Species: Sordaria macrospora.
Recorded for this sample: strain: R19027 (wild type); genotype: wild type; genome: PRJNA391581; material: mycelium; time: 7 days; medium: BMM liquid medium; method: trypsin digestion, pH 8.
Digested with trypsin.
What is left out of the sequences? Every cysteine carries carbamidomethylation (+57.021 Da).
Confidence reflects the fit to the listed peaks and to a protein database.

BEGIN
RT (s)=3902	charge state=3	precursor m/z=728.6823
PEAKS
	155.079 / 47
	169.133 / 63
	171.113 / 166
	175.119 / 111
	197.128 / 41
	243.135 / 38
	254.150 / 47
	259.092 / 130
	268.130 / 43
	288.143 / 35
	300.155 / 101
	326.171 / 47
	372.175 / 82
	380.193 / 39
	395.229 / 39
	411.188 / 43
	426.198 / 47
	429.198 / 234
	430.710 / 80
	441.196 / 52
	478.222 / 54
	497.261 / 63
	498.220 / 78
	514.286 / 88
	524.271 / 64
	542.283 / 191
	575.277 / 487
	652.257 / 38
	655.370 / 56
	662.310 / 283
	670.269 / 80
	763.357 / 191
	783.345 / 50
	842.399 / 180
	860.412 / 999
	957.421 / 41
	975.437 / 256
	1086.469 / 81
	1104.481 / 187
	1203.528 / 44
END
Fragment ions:
- 175.119: y(1) +R
- 478.222: y(4) +STD
- 575.277: y(5) +P
- 288.143: y(5)^2
- 662.310: y(6) +S
- 763.357: y(7) +T
- 860.412: y(8) +P
- 430.710: y(8)^2
- 975.437: y(9) +D
- 1104.481: y(10) +E
- 171.113: b(2) +GL
- 300.155: b(3) +E
- 429.198: b(4) +E
- 542.283: b(5) +I
- 655.370: b(6) +I
- 842.399: y(8)-H2O
- 957.421: y(9)-H2O
- 1086.469: y(10)-H2O
- 411.188: b(4)-H2O
- 524.271: b(5)-H2O
- 514.286: a(5)
- 169.133: int(PV-CO)
- 197.128: int(PV)
- 243.135: int(LE)
- 254.150: int(GPV)
- 259.092: int(EE)
- 326.171: int(PVE)
- 372.175: int(LEE)
- 441.196: int(PVED)
Rank 1: GLEEIIGDGPVEDPTSPSTDR
Est. probability: 0.99
Mods: none
Molecular formula: C91H146N24O38
Precursor mass error: +1.0 ppm
Share of listed intensity explained: 89%
Cleavages seen: 13 of 20
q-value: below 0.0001
Protein match: Uncharacterized protein (SMACR_04858, A0A8S9A0I2)
Residues: 217-237
Taxon: Sordaria macrospora
Residues the ladder does not order: G1-L2, G7-V11, S18-D20